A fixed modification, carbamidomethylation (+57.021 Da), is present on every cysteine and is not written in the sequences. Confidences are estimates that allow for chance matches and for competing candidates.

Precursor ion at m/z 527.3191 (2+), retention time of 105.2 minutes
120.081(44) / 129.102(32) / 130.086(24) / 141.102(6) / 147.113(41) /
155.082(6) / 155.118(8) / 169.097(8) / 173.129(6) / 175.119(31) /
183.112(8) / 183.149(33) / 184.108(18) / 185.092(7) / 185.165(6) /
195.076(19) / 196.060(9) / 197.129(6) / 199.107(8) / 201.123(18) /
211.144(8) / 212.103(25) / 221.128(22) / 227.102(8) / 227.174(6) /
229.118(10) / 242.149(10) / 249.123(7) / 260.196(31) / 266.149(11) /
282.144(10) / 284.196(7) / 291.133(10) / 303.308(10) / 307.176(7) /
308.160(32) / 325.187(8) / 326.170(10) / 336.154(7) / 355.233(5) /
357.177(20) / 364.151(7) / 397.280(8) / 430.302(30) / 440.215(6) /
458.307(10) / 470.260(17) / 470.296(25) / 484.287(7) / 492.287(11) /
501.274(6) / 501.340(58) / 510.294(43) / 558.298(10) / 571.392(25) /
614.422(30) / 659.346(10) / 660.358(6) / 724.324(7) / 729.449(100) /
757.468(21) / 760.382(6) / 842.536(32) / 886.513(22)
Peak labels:
ion	m/z
y1-H2O+	129.102
y1-NH3+	130.086
y1+	147.113
internal PL-CO	183.149
a2+	184.108
b2-NH3+	195.076
internal LD-CO	201.123
internal PL	211.144
b2+	212.103
internal LL	227.174
internal LD	229.118
internal IAG	242.149
y2+	260.196
internal GLL	284.196
b3-H2O+	307.176
b3-NH3+	308.160
b3+	325.187
internal PLD	326.170
internal IAGL	355.233
internal DIAG	357.177
y4+	430.302
b4+	440.215
y9++	470.296
y5+	501.340
internal PLDIA	510.294
y6+	614.422
y7+	729.449
y8+	842.536
Best candidate: NPLDIAGLLK (confidence 99%)
PTMs: none
Elemental formula: C48H84N12O14
Mass error: +0.6 ppm
Intensity explained: 63%
Backbone bonds with an ion: 8 of 9
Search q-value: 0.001
Observed mass: 1052.624 Da
Residues whose order the peaks leave open: G7-L8

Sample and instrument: Digestion was done with trypsin. Acquisition instrument: Q Exactive HF.